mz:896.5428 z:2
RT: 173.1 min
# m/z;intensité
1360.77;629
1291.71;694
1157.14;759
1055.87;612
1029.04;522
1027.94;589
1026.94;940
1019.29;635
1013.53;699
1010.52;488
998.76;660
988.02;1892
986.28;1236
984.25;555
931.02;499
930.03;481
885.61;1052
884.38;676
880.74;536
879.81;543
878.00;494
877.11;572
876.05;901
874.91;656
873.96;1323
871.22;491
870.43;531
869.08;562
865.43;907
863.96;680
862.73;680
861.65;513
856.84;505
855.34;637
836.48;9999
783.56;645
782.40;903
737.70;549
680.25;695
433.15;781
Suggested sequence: [TMT6plex]-GLVAVLLYWDGK[TMT6plex] [0.60]
Precursor neutral mass: 1791.071 Da
Ion assignments: 433.15 (y2) | 782.40 (b6) | 1010.52 (y6)

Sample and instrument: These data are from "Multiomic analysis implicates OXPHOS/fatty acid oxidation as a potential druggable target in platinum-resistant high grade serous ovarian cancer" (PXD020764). In terms of species, the sample is from Homo sapiens. The sample: material: cells; health: high grade serous ovarian cancer; extract: acetyl-lysine peptide enrichment (acetylome); multiplexed conditions: cell line pairs (platinum-sensitive and resistant), carboplatin 8 h, 24 h or vehicle, plus bridge channel. The protease used was trypsin. Run on Orbitrap Fusion, fragmented with CID. MS2 resolution: low (0.5 m/z tolerance).